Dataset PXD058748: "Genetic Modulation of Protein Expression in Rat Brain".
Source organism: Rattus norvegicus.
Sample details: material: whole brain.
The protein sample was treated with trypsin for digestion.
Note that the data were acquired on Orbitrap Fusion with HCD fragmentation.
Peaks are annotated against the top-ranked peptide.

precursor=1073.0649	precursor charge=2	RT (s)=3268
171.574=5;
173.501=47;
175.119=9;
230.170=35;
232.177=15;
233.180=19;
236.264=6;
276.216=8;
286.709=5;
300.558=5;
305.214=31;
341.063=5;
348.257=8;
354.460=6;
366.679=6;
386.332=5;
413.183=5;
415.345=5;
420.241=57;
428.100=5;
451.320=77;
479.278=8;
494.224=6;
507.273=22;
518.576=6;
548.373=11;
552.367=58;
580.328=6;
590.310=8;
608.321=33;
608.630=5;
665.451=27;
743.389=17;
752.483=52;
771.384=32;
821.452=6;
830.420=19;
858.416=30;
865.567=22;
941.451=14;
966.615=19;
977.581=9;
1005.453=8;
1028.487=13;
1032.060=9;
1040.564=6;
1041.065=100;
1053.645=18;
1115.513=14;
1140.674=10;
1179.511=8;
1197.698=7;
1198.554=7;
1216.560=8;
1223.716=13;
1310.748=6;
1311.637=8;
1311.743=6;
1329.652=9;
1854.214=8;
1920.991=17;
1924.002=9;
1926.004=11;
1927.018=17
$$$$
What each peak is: y1 +K[TMTpro] at 451.320, y2 +T at 552.367, y3 +L at 665.451, y4 +S at 752.483, y5 +L at 865.567, y6 +T at 966.615, y7 +S at 1053.645, y8 +S at 1140.674, b1 +[TMTpro]-D at 420.241, b2 +S at 507.273, b3 +T at 608.321, b4 +Y at 771.384, b5 +S at 858.416, b6 +M[Oxidation] at 1005.453, b8 +SS at 1179.511, y9-CH4SO at 1223.716, y10-CH4SO at 1310.748, b3-H2O at 590.310, b6-CH4SO at 941.451, b7-CH4SO at 1028.487, b8-CH4SO at 1115.513, b9-CH4SO at 1216.560, b10-CH4SO at 1329.652, a2 at 479.278, a3 at 580.328, a4 at 743.389, a5 at 830.420, parent-CH4SO(2+) at 1041.065, cleaved tag at 305.214, y10-CH4SO M+1 at 1311.743
Candidate: [TMTpro]-DSTYSM[Oxidation]SSTLSLTK[TMTpro] (99%)
Mods: a TMTpro tag on the N-terminus, oxidation on M6 and a TMTpro tag on K14 | Elemental formula: C79[13C]14H155N17[15N]4O33S | Monoisotopic mass: 2144.1168 Da | Intensity explained: 68% | Bond coverage: 13 of 13 | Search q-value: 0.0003 | Observed mass: 2144.115 Da | Order not fixed by the main ion series: none